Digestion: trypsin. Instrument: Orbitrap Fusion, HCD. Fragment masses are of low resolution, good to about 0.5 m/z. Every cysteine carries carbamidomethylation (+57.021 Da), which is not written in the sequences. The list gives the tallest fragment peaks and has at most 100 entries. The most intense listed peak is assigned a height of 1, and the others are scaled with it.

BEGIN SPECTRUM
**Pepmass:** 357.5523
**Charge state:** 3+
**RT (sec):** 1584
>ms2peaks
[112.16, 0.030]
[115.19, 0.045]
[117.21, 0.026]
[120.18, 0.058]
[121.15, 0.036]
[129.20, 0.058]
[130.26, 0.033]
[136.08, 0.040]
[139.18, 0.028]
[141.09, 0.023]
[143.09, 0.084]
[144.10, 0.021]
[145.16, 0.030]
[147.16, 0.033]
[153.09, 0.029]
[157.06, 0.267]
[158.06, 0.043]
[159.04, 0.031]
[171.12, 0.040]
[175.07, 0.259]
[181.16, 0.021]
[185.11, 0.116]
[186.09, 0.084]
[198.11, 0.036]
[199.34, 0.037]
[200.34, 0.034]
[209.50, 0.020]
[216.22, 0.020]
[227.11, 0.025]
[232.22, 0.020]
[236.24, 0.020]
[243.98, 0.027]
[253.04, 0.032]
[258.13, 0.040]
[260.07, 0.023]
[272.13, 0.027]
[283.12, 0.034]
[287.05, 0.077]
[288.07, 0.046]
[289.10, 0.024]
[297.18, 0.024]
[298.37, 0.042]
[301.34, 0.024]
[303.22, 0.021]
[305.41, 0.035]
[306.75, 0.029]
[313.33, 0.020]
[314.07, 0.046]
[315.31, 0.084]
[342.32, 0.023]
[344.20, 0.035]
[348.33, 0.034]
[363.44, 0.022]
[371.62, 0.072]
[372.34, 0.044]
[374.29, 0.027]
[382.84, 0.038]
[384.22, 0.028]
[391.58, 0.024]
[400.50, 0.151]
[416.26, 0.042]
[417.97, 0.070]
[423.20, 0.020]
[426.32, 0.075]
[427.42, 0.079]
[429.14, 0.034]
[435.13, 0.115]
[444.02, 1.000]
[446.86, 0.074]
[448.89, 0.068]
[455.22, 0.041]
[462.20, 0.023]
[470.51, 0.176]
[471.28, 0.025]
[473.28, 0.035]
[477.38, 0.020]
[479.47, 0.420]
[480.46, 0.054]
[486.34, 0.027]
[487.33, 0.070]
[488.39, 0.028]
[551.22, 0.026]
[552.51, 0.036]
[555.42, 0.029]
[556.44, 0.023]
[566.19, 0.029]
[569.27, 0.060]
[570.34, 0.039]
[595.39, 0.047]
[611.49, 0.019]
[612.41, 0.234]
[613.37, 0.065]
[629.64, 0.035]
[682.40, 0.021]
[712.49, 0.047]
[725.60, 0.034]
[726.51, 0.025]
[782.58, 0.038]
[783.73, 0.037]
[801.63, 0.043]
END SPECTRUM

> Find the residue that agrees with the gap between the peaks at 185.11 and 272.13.
Subtraction gives 87.02, which matches the residue mass of serine (S) (87.03).

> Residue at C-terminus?
Arginine, i.e. R.

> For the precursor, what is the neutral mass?
With 1.00728 as the proton mass, (m/z − 1.00728) × 3 = 1069.635 Da.

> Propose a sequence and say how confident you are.
LASGLGQLRR
Probability correct: 99%

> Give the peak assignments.
175.07	y(1)
315.31	y(5)^2
400.50	y(7)^2
444.02	y(8)^2
479.47	y(9)^2
185.11	b(2)
272.13	b(3)
612.41	y(5)-17
470.51	y(9)-18^2
157.06	a(2) or y(1)-18
435.13	y(8)-18^2 or y(8)-17^2
613.37	y(5)-17 iso1

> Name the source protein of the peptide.
histidine kinase (KEC54_02095, A0AAX3WIP0), residues 223 to 232 (shared; other genes: 2).

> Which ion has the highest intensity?
m/z 444.02 = y(8)^2; the last 8 residues (SGLGQLRR), charge 2+.

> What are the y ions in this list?
y1, y5, y7, y8 and y9.

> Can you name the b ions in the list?
b2 and b3.